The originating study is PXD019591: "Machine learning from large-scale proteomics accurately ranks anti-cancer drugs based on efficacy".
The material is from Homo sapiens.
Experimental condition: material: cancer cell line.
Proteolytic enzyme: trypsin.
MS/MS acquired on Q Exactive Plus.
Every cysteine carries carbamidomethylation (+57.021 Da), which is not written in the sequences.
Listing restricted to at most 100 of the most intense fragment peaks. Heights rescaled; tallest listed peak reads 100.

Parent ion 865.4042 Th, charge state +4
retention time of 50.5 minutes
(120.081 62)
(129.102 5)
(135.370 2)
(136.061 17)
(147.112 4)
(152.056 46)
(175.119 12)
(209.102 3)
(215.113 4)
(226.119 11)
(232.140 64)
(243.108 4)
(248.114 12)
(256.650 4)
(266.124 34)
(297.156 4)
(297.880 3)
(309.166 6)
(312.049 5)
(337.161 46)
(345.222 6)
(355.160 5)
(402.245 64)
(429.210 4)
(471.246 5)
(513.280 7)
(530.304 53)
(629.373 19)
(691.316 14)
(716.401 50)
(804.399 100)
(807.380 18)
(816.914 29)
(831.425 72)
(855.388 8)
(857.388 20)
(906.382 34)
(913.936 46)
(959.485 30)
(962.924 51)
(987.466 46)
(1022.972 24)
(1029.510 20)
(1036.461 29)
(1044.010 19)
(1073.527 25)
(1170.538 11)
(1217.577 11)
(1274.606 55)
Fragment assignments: y1 (175.12); y2 (232.14); y3 (345.22); y4 (402.25); y5 (530.30); y6 (629.37); y7 (716.40); y8 (831.43); y9 (959.49); y10 (1073.53); y12 (1217.58); y13 (1274.61); b3 (266.12); b4 (337.16); b7 (691.32); b8 (804.40); b10 (1029.51); b17 2+ (906.38); b18 2+ (962.92); b19 2+ (1036.46); y2-NH3 (215.11); y5-NH3 (513.28); y9-H2O 2+ (471.25); b3-H2O (248.11); b17-H3PO4 2+ (857.39); b18-H3PO4 2+ (913.94); b19-H3PO4 2+ (987.47); b20-H3PO4 2+ (1044.01); a4 (309.17); int. AH (209.10); int. PQ (226.12); int. NQ (243.11); int. APQ (297.16); int. PQE (355.16); F immonium (120.08)
Peptide: GAHAPQELPQAKGS(ph)DDELFLGGSNQDSVQGLGR
Certainty: confident
Chemical formula: C142H225N44O55P | Calculated mass: 3457.5900 Da | Error: -0.7 ppm | Matched intensity: 85% | Backbone bonds with an ion: 20 of 32 | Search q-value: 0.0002 | Observed mass: 3457.588 Da | Residues whose order the peaks leave open: G1-H3, P5-E7, P9-Q10, A11-E17, G22-S23